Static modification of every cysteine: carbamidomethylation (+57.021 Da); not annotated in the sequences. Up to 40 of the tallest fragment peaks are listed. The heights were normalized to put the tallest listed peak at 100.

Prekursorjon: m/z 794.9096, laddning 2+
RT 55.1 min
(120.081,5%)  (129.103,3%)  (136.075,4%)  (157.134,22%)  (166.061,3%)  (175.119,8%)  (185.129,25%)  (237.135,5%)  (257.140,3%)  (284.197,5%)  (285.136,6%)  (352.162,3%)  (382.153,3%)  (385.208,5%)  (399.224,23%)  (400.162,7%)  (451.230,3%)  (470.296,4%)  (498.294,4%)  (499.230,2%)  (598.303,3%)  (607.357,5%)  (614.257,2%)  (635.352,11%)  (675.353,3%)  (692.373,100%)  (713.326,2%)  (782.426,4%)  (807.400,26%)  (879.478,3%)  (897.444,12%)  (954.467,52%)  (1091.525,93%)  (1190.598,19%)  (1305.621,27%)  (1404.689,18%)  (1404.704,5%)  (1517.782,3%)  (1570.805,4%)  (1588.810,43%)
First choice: AIVDVHFDPTTAFR (0.99)
Mods: none
Chemical formula: C73H109N19O21
Theoretical neutral mass: 1587.8045 Da
Share of listed intensity explained: 94%
Bond coverage: 9 of 13
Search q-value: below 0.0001
Protein's organism: Homo sapiens
Order not fixed by the main ion series: P9-F13
Explained peaks: 175.119 -> y1 | 692.373 -> y6 | 807.400 -> y7 | 954.467 -> y8 | 1091.525 -> y9 | 1190.598 -> y10 | 1305.621 -> y11 | 1404.689 -> y12 | 1517.782 -> y13 | 185.129 -> b2 | 284.197 -> b3 | 399.224 -> b4 | 498.294 -> b5 | 635.352 -> b6 | 782.426 -> b7 | 897.444 -> b8 | 675.353 -> y6-NH3 | 157.134 -> a2 | 470.296 -> a5 | 607.357 -> a6 | 1588.810 -> precursor | 237.135 -> internal VH | 257.140 -> internal HF-CO | 285.136 -> internal HF | 352.162 -> internal DVH | 400.162 -> internal HFD | 451.230 -> internal VDVH | 499.230 -> internal DVHF | 120.081 -> immonium F

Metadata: The sample was taken from Homo sapiens. The sample: material: laser-microdissected glomeruli (FFPE kidney biopsy). The enzyme used for digestion was trypsin.